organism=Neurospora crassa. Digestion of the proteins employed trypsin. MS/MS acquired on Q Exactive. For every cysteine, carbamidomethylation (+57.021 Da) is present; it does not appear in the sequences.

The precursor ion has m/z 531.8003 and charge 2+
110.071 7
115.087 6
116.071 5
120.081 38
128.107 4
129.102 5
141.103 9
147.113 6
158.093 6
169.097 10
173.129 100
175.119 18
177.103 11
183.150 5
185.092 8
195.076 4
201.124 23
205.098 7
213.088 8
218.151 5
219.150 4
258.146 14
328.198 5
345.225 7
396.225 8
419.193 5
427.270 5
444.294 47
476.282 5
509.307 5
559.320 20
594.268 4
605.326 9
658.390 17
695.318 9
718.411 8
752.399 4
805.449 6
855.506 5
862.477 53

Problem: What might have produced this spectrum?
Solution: SLGFVDVGLR (confidence 0.99)

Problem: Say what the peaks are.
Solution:
120.08: immonium F
158.09: y1-NH3
173.13: a2
175.12: y1
177.10: GF-CO internal
201.12: b2
205.10: GF internal
258.15: b3
328.20: y3-NH3
345.23: y3
419.19: GFVD internal
427.27: y4-NH3
444.29: y4
559.32: y5
658.39: y6
862.48: y8

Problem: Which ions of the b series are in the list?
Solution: b2 and b3.

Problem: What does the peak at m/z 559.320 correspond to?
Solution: m/z 559.320 is due to y5, that is, the last 5 residues (DVGLR), charge 1+.

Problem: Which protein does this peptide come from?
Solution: N-acetyltransferase domain-containing protein (NCU04996, Q7RW52), residues 232 to 241.

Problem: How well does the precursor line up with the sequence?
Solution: The error is -0.8 ppm, given a calculated m/z of 531.8007.